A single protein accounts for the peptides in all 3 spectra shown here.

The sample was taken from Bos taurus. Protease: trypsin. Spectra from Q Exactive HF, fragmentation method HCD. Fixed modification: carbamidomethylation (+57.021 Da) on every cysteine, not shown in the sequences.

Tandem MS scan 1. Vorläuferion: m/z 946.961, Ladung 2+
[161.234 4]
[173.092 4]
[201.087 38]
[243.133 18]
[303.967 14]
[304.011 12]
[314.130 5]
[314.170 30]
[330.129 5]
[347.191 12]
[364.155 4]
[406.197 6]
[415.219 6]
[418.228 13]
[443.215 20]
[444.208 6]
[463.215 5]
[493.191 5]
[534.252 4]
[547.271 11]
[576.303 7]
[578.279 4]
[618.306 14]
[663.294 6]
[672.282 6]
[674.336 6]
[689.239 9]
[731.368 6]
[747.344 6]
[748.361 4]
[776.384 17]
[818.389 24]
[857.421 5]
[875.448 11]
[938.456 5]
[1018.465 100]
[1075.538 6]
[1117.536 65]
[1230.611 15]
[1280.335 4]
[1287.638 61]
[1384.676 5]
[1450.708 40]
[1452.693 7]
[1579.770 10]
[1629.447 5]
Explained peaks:
347.191  y3 +AEK
418.228  y4 +A
547.271  y5 +E
618.306  y6 +A
747.344  y7 +E
818.389  y8 +A
1018.465  y10 +AE
1117.536  y11 +V
1230.611  y12 +L
1287.638  y13 +G
1450.708  y14 +Y
201.087  b2 +AE
314.170  b3 +L
443.215  b4 +E
663.294  b6 +YG
776.384  b7 +L
875.448  b8 +V
1075.538  b10 +AE
173.092  a2
415.219  a4
938.456  precursor-NH3^2
243.133  int(EL)
330.129  int(EAE)
406.197  int(LEY)
463.215  int(LEYG)
Candidate peptides:
- AELEYGLVAEAEAEAAEK [0.99]

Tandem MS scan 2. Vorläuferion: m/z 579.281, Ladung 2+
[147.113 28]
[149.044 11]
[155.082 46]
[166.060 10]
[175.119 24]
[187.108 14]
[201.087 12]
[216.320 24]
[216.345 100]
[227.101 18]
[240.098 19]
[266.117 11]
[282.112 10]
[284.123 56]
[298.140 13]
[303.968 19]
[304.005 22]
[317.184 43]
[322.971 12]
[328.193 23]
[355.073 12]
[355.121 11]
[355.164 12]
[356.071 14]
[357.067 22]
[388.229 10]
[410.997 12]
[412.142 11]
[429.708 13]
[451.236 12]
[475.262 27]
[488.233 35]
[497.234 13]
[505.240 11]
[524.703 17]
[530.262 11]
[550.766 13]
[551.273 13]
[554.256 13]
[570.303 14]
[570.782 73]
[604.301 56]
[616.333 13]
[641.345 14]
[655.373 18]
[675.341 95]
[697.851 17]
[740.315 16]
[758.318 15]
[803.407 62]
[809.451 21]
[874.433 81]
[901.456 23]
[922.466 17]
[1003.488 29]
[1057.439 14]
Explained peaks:
175.119  y1 +R
388.229  y4 +AAA
475.262  y5 +S
604.301  y6 +E
675.341  y7 +A
803.407  y8 +Q
874.433  y9 +A
1003.488  y10 +E
550.766  y11^2 +P
155.082  b2 +GP
284.123  b3 +E
355.164  b4 +A
554.256  b6 +QA
266.117  b3-H2O
298.140  int(PEA)
497.234  int(PEAQA)
551.273  y11^2 isotope
Candidate peptides:
- GPEAQAESAAAR [0.99]

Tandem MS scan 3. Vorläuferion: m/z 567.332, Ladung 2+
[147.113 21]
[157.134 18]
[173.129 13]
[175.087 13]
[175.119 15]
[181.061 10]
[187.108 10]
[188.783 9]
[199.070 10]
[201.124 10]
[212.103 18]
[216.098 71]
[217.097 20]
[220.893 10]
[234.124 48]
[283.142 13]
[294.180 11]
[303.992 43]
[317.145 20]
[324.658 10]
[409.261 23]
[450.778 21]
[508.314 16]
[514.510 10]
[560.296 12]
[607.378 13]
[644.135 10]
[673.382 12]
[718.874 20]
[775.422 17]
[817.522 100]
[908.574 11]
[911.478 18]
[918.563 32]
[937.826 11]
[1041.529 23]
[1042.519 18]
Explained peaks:
147.113  y1 +K
294.180  y2 +F
508.314  y4 +TL
607.378  y5 +V
817.522  y7 +PL
409.261  y7^2
918.563  y8 +T
216.098  b2 +SQ
317.145  b3 +T
450.778  y8-H2O^2
199.070  b2-NH3
173.129  int(VT-CO)
201.124  int(VT)
Candidate peptides:
- SQTPLVTLFK [0.99]

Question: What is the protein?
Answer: Pro-opiomelanocortin (POMC, P01190).

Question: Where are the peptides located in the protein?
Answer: GPEAQAESAAAR (184-195), AELEYGLVAEAEAEAAEK (196-213), SQTPLVTLFK (244-253).

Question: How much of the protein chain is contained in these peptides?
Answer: Residues covered: 40; residues in the protein: 265; coverage: 15%.